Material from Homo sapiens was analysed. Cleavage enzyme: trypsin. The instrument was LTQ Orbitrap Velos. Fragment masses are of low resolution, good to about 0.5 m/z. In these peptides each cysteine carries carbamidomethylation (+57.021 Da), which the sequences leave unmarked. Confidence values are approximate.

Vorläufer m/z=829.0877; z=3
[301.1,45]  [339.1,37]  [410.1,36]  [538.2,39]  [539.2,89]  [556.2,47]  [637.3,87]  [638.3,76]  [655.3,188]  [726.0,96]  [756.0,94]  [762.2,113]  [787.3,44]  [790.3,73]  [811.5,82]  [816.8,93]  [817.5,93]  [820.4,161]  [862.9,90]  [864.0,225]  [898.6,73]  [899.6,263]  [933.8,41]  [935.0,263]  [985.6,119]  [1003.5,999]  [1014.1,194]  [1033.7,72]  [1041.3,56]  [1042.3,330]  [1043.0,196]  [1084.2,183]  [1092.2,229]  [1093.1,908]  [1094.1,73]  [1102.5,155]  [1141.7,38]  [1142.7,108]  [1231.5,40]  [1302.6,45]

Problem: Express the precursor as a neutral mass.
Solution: It comes to 2484.241 Da, via (m/z − 1.00728) × 3.

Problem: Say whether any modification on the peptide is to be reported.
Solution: Yes, this peptide has a heavy SILAC label on K20 and a heavy SILAC label on R23.

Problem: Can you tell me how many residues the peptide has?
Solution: The peptide is 23 residues long.

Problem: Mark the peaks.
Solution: 726.0 -> y12^2+; 864.0 -> y14^2+ +FE; 899.6 -> y15^2+ +A; 935.0 -> y16^2+ +A; 985.6 -> y17^2+ +T; 1014.1 -> y18^2+ +G; 1042.3 -> y19^2+ +G; 1093.1 -> y20^2+ +T; 762.2 -> y21^3+ +V; 301.1 -> b3 +NSV; 1102.5 -> b21^2+; 1033.7 -> y19-H2O^2+; 1084.2 -> y20-H2O^2+

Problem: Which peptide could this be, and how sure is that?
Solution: NSVTGGTAAFEPSVDYCVVK[Label:13C(6)15N(2)]IPR[Label:13C(6)15N(4)] (very strong)